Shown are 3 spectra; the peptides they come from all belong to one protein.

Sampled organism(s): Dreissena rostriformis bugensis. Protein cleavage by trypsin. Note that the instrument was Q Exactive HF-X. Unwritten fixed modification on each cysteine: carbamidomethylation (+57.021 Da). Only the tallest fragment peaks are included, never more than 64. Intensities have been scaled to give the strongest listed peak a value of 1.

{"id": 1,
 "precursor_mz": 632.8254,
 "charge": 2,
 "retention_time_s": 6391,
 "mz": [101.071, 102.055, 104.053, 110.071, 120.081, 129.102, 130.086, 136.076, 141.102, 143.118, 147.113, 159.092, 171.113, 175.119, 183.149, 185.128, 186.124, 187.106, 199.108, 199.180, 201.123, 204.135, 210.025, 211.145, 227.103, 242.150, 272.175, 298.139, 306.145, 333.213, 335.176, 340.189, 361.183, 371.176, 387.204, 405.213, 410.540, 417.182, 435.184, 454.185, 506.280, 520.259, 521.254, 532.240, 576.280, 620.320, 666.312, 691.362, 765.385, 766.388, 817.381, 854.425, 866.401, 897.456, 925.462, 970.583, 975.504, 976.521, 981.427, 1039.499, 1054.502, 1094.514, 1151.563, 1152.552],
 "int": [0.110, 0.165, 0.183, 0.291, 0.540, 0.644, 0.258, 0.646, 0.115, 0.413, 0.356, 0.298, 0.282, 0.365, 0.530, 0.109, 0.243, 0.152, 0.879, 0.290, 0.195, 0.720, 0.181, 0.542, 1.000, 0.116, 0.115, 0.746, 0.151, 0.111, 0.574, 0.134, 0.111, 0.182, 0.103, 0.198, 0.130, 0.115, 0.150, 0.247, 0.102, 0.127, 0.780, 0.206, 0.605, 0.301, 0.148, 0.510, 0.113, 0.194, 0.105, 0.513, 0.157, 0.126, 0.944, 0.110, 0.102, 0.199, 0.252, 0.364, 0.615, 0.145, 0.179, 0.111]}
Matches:
1. LPEAYAVWMGK - 99%
Assigned peaks: 102.055 immonium E; 104.053 immonium M; 129.102 y1-H2O; 130.086 y1-NH3; 136.076 immonium Y; 143.118 internal AV-CO; 147.113 y1; 159.092 immonium W; 171.113 internal AV; 183.149 a2; 186.124 y2-H2O; 187.106 y2-NH3; 199.108 internal PE-CO; 204.135 y2; 211.145 b2; 227.103 internal PE; 298.139 internal PEA; 306.145 internal AYA; 335.176 y3; 340.189 b3; 405.213 internal AYAV; 520.259 internal YAVW; 521.254 y4; 532.240 internal PEAYA; 576.280 y10^2; 620.320 y5; 691.362 y6; 854.425 y7; 925.462 y8; 1054.502 y9; 1151.563 y10

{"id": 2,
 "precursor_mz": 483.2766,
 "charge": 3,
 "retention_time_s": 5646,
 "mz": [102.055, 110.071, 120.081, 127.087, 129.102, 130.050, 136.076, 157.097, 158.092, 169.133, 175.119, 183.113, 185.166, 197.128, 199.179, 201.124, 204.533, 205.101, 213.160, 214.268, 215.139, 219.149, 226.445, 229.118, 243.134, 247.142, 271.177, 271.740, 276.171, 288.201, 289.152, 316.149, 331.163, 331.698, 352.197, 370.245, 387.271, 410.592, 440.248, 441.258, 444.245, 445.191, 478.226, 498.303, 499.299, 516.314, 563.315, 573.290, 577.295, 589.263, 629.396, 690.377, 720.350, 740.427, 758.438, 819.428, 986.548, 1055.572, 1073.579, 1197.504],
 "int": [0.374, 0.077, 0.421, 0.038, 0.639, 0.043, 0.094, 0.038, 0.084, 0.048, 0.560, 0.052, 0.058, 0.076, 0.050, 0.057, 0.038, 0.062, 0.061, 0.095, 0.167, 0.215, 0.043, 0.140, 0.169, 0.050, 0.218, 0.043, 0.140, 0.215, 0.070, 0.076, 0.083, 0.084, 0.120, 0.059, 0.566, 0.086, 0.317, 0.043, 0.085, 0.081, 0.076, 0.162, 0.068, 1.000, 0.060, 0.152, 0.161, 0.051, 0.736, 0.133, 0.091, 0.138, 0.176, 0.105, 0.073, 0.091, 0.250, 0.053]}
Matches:
1. VFKSDLELEVLR - 99%
Assigned peaks: 102.055 immonium E; 120.081 immonium F; 158.092 y1-NH3; 175.119 y1; 185.166 internal VL-CO; 201.124 internal DL-CO; 213.160 internal VL; 215.139 internal LE-CO; 219.149 a2; 229.118 internal DL; 243.134 internal LE; 247.142 b2; 271.177 y2-NH3; 276.171 internal FK; 288.201 y2; 289.152 b5^2; 316.149 internal SDL; 370.245 y3-NH3; 387.271 y3; 444.245 internal KSDL; 445.191 internal SDLE; 478.226 internal FKSD; 498.303 y4-H2O; 516.314 y4; 577.295 b5; 629.396 y5; 690.377 b6; 740.427 y6-H2O; 758.438 y6; 819.428 b7; 986.548 y8; 1055.572 y9-H2O; 1073.579 y9

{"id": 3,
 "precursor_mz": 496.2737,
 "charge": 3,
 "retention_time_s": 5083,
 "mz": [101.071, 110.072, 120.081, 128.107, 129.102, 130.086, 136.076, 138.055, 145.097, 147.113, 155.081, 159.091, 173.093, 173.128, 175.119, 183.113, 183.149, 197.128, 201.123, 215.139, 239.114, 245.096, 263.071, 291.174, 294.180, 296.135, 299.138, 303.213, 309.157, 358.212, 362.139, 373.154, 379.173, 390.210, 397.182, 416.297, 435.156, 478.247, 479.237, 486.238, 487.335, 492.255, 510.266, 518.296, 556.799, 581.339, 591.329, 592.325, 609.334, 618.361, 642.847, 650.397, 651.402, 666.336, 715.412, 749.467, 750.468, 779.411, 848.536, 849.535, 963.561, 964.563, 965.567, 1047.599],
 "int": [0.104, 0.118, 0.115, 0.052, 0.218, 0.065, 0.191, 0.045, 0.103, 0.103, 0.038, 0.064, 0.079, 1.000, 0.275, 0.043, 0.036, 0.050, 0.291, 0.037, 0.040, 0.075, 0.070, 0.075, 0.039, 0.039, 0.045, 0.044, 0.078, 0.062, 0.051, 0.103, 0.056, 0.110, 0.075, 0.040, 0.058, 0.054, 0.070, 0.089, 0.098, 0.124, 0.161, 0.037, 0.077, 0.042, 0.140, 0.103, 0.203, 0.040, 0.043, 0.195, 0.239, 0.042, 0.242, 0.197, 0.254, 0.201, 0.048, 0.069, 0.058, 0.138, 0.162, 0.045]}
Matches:
1. GTHTLVVPM[Oxidation]QLFK - 99%
Assigned peaks: 101.071 immonium Q; 110.072 immonium H; 120.081 immonium F; 129.102 y1-H2O; 130.086 y1-NH3; 147.113 y1; 294.180 y2; 296.135 b3; 358.212 y6-CH4SO^2; 373.154 internal PM[Oxidation]Q; 379.173 b4-H2O; 390.210 y6^2; 397.182 b4; 486.238 internal PM[Oxidation]QL; 492.255 b5-H2O; 510.266 b5; 518.296 y4-NH3; 581.339 a6; 591.329 b6-H2O; 609.334 b6; 618.361 y5-CH4SO; 715.412 y6-CH4SO; 779.411 y6
Probable co-eluting peptide: TVTAM[Oxidation]DVVYALKR, 3+, precursor 494.94. Ions: 175.119 y1; 201.123 b2; 303.213 y2; 416.297 y3; 487.335 y4; 650.397 y5; 749.467 y6; 848.536 y7; 963.561 y8

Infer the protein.
Xaa-Pro dipeptidase (DPMN_175637, A0A9D4IG83, Dreissena polymorpha).

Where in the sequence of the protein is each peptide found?
GTHTLVVPMQLFK (13-25), LPEAYAVWMGK (101-111), VFKSDLELEVLR (186-197).

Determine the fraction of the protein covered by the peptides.
They account for 36 of the protein's 500 residues (7%).